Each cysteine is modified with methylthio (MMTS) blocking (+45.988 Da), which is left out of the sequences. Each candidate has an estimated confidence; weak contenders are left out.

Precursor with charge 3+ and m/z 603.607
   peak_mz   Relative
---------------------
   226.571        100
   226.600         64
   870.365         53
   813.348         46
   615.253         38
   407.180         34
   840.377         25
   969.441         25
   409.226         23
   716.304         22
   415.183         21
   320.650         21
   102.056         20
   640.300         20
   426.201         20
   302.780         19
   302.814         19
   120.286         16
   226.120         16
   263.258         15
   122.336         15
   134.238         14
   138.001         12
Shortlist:
  PSETPQAEVGPTGCPHR | 99%
Molecular formula: C74H117N23O26S2
Calculated mass: 1807.7982 Da
Intensity explained: 55%
Bonds covered: 8 of 16
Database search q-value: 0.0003
Measured neutral mass: 1807.799 Da
Explained peaks:
870.365  y8
813.348  y7
615.253  y5
407.180  y7++
840.377  b8
969.441  y9
409.226  y3
716.304  y6
415.183  b4
102.056  Imm-E
640.300  b6
426.201  internal PQAE
226.120  internal PQ

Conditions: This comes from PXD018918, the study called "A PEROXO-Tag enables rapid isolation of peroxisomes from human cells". The sample material stems from Homo sapiens. Recorded for this sample: strain: HEK293T; material: whole-cell lysate; extract: none (whole-cell digest); pool: Control-PEROXO and HA-PEROXO cells combined, high pH fractionated. Protein cleavage by trypsin. Mass spectrometer: Q Exactive HF-X.